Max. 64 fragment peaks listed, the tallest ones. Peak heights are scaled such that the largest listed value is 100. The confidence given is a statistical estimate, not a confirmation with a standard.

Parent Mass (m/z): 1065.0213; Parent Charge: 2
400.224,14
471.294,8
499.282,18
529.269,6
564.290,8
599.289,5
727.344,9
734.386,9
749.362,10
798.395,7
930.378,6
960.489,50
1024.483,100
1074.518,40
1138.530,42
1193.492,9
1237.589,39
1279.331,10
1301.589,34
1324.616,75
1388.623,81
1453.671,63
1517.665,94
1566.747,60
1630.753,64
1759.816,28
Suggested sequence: IVSAQLESYNPEAYM[+15.9949]ELR
Estimated confidence: 0.99
Modified residues: oxidation on M15 | Monoisotopic mass: 2128.0147 Da | Mass error: +6.3 ppm | Explained intensity: 84% | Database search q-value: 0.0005 | Observed mass: 2128.028 Da
Assignments: {"564.290": "y4", "727.344": "y5", "798.395": "y6", "1024.483": "y8", "1138.530": "y9", "1301.589": "y10", "1388.623": "y11", "1517.665": "y12", "1630.753": "y13", "400.224": "y3-NH3", "734.386": "y6-CH4SO", "960.489": "y8-CH4SO", "1237.589": "y10-CH4SO", "1324.616": "y11-CH4SO", "1453.671": "y12-CH4SO", "1566.747": "y13-CH4SO"}

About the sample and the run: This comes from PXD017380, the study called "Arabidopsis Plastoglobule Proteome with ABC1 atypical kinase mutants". The sample was sourced from Arabidopsis thaliana. Experimental condition: strain: Col-0; time: 2.5 weeks growth; medium: soil, 16 hour photoperiod. The peptides come from proteins digested with trypsin. Instrument of acquisition: Q Exactive.